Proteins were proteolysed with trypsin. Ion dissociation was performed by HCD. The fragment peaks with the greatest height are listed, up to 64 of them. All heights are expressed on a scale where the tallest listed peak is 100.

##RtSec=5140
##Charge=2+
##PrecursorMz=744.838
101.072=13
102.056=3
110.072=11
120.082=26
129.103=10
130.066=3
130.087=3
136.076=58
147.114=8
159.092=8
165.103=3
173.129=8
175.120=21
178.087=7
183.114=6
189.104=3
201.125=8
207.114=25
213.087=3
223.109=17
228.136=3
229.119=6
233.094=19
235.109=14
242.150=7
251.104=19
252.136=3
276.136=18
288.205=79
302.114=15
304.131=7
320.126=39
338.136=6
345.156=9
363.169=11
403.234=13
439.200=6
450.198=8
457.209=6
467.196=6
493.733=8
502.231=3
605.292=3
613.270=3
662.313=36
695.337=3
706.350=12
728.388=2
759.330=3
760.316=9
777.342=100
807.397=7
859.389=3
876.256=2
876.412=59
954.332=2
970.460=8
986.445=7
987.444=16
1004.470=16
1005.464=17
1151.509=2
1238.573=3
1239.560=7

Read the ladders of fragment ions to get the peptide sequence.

In neutral form, the 2+ precursor at m/z 744.838 has a mass of 1487.661 Da.

y ladder, starting at 19.018 for water plus a proton, read from the C-terminus:
y1 175.120: +156.102 = R
y2 288.205: +113.085 = L/I
y3 403.234: +115.029 = D
y5 605.292: +202.058 = a gap that fits A + M, or D + S (order open)
y6 662.313: +57.021 = G
y7 777.342: +115.029 = a mass that would fit D
y8 876.412: +99.070 = V
y9 1004.470: +128.058 = Q
y11 1238.573: +234.103 = a gap that fits A + Y, or F + S, or H + P (order open)
Delta mass, final y ion to intact peptide (MH+): 250.10 = a gap that fits S + Y (order open)

With a proton (1.007) as the starting point, the b ladder from the N-terminus reads:
b2 251.104: +250.097 = a gap that fits S + Y (order open)
b3 338.136: +87.032 = S
b5 613.270: +275.134 = a gap that fits F + Q, or K + M(+15.99) (order open)

Between the cleavages of b 338.136 and y 1004.470, by the precursor mass: 147.07 = F

These steps get as far as [250.097 Da]SFQV[115.029 Da]G[202.058 Da]DLR, leaving the gaps open. Any L could be I.

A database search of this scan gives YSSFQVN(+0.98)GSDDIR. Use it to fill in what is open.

Gap 250.097 -> YS (250.095)
Gap 115.029 -> N(+0.98) (115.027)
Gap 202.058 -> SD (202.059)
Whole peptide: calculated 1487.653 Da, measured 1487.661.

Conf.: 0.99
Matched peaks: {"y7+": 777.34, "y2+": 288.21, "y8+": 876.41, "Imm-Y": 136.08, "b3-H2O+": 320.13, "y6+": 662.31, "Imm-F": 120.08, "internal-SF-CO": 207.11, "y1+": 175.12, "b2-H2O+": 233.09, "b2+": 251.10, "internal-FQ": 276.14, "a2+": 223.11, "y9+": 1004.47, "y9-NH3+": 987.44, "internal-SF": 235.11, "Imm-Q": 101.07, "y3+": 403.23, "internal-SFQ": 363.17, "y7-NH3+": 760.32, "internal-SFQ-H2O": 345.16, "y9-H2O++": 493.73, "internal-DI-CO": 201.13, "internal-SSFQ": 450.20, "b3+": 338.14, "b4-H2O+": 467.20, "internal-DI": 229.12, "y5+": 605.29, "b5+": 613.27, "y11+": 1238.57, "y8-NH3+": 859.39, "internal-QV": 228.14, "y7-H2O+": 759.33}